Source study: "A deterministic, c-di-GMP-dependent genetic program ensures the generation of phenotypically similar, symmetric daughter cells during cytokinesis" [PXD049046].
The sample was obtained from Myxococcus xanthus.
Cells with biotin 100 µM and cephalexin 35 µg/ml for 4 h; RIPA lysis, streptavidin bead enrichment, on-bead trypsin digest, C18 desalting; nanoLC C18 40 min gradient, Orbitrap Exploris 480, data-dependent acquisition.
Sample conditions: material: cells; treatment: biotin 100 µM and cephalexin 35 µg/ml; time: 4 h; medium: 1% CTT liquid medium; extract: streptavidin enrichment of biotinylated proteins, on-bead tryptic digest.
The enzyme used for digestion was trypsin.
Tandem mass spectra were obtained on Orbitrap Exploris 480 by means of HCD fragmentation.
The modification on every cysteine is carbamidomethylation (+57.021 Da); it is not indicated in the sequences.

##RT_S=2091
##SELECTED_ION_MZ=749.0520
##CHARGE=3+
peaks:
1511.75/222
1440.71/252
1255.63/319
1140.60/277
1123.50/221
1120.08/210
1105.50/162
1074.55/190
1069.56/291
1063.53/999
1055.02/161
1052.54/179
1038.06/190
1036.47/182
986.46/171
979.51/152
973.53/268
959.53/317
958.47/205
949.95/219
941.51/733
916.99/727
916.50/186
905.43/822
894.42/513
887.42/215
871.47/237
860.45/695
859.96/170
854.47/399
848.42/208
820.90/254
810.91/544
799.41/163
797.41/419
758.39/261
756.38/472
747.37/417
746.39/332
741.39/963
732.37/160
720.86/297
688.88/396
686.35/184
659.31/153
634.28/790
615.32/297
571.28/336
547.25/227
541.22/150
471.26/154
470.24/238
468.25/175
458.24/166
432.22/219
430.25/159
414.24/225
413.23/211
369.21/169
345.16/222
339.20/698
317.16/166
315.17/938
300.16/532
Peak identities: 432.22 y4; 547.25 y5; 634.28 y6; 747.37 y7; 848.42 y8; 905.43 y9; 1036.47 y10; 1123.50 y11; 887.42 y9-H2O; 1105.50 y11-H2O
Top candidate: VLPQLETLDISMGTLSDEGAR
Assignment confidence: 90%
Modified residues: none | Chemical formula: C95H161N25O35S | Calculated mass: 2244.1308 Da | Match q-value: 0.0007 | Order not fixed by the main ion series: V1-I10, E18-R21
Likely co-fragmented peptide: SNLVGMGVLPLQFEAGQDAQSLGLTGHEK, charge 4, m/z 749.88; its peaks: 315.17 b3; 414.24 b4; 470.24 y4; 471.26 b5; 571.28 y5; 659.31 b7; 741.39 y7; 758.39 b8; 854.47 y8; 871.47 b9; 941.51 y9; 1069.56 y10; 1140.60 y11; 1255.63 y12; 1440.71 y14; 1511.75 y15